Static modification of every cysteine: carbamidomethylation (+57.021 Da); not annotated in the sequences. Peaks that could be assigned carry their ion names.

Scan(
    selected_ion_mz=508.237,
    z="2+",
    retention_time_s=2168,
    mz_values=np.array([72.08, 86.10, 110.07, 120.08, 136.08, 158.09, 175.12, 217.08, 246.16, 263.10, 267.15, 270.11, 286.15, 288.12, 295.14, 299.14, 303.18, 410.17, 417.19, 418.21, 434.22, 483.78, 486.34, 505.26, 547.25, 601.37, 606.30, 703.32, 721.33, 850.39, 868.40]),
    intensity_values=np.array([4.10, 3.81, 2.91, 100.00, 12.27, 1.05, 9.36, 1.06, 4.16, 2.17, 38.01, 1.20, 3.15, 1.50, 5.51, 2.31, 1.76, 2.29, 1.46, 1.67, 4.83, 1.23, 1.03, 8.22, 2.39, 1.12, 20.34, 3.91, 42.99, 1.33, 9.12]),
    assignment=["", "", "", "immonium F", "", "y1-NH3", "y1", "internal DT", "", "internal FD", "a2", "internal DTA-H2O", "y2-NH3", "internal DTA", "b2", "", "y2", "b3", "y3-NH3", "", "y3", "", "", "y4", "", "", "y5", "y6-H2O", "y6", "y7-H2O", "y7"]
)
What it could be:
  FFDTAMQR (confidence 99%)
PTMs: none | Formula: C45H66N12O13S | Share of listed intensity explained: 88% | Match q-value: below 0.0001 | Protein: Halogenase (FRAAL4634, Q0RGW0) | Position in protein: 468-475 | Protein's organism: Frankia alni | Measured neutral mass: 1014.459 Da | Order not fixed by the main ion series: none

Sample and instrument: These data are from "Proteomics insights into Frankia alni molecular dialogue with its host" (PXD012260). Sample from Frankia alni ACN14a. Experimental condition: strain: ACN14a. The enzyme used for digestion was trypsin. The peptides were measured on Q Exactive.